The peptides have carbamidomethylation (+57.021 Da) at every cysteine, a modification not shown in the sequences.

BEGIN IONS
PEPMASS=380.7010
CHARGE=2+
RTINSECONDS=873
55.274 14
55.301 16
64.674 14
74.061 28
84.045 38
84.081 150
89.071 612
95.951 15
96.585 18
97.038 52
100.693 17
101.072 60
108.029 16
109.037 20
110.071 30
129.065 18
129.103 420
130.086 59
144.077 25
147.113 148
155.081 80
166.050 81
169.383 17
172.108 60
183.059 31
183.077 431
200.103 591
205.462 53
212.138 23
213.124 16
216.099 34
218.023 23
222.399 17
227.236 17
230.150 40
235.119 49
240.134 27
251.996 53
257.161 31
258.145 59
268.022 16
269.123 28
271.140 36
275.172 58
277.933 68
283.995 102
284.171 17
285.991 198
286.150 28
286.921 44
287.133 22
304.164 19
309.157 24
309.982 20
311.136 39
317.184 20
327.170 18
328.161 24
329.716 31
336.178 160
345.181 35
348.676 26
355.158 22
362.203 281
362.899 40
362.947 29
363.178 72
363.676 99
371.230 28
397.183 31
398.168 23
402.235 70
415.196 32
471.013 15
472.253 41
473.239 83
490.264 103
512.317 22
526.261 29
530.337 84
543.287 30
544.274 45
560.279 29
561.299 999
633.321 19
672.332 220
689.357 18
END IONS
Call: AQAQSQK (very strong)
Modified residues: none
Precursor mass error: -0.1 ppm
Cleavages seen: 6 of 6
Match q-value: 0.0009
Order taken from the database: none
Ion assignments: immonium Q-NH3 at 84.045, immonium K-NH3 at 84.081, immonium Q at 101.072, y1-H2O at 129.103, y1-NH3 at 130.086, y1 at 147.113, a2 at 172.108, b2-NH3 at 183.077, b2 at 200.103, internal QS at 216.099, y2-H2O at 257.161, y2-NH3 at 258.145, internal AQS-H2O at 269.123, b3 at 271.140, y2 at 275.172, internal AQS at 287.133, internal QAQ at 328.161, y6-H2O++ at 336.178, y6++ at 345.181, y3 at 362.203, internal QAQS at 415.196, y4-H2O at 472.253, y4-NH3 at 473.239, y4 at 490.264, y5-H2O at 543.287, y5-NH3 at 544.274, y5 at 561.299, y6-NH3 at 672.332, y6 at 689.357

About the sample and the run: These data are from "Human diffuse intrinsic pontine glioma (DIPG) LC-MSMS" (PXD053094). Organism(s): Homo sapiens. Sample conditions: material: anti-Flag immunoprecipitate from whole-cell lysate; extract: Flag affinity pull-down, SDS-PAGE gel bands. Protease: trypsin. Peptides were fragmented with HCD and the spectra were recorded on Q Exactive HF.